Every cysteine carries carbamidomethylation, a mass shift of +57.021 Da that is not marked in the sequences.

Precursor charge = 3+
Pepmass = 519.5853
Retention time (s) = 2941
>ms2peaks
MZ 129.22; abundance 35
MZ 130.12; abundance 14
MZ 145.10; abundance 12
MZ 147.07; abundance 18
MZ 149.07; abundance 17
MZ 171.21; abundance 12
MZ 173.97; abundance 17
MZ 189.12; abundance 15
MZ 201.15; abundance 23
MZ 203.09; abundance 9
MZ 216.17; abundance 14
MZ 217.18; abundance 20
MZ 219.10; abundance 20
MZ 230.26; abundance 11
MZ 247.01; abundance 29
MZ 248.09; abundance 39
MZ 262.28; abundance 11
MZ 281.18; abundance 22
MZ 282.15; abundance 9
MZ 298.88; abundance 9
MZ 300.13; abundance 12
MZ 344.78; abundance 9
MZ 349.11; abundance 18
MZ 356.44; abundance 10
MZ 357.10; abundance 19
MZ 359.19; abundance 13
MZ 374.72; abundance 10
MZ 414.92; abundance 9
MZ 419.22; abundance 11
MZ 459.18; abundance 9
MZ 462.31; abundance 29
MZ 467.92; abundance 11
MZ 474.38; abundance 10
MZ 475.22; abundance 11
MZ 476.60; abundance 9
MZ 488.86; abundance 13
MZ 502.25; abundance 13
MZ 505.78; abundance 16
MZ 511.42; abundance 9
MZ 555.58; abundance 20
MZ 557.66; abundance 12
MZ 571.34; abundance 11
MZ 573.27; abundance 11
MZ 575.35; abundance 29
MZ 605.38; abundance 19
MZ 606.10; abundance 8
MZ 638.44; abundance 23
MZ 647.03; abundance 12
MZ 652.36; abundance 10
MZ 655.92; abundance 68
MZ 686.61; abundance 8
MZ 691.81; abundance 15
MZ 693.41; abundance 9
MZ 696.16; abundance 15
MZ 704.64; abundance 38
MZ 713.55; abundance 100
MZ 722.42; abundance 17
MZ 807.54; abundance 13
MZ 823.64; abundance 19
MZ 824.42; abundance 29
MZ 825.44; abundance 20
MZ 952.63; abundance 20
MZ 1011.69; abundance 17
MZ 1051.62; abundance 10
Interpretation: MDTGTVKWFNETK
Match confidence: almost certain, 99%
Molecular formula: C69H105N17O22S
Theoretical neutral mass: 1555.7341 Da
Intensity explained: 39%
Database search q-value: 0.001
Source protein: Cold-shock protein (cspA, A0A1S1P6F4)
Protein's organism: Methylorubrum extorquens
Stretches of unproven order: T3-T5, F9-E11
Peak identities:
y1	147.07
y2	248.09
y5	638.44
y6	824.42
y7	952.63
y8	1051.62
y11^2	655.92
y12^2	713.55
b2	247.01
y1-18	129.22
y12-18^2	704.64
a2	219.10
b6 or y10^2	605.38

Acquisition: Sample source (organism): Methylorubrum extorquens PA1. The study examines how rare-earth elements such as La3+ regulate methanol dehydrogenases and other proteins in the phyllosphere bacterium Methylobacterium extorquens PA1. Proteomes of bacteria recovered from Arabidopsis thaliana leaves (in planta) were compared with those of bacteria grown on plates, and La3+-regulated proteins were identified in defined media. The sample was digested using trypsin. These are HCD spectra acquired on Orbitrap Fusion. Fragment tolerance: 0.5 m/z.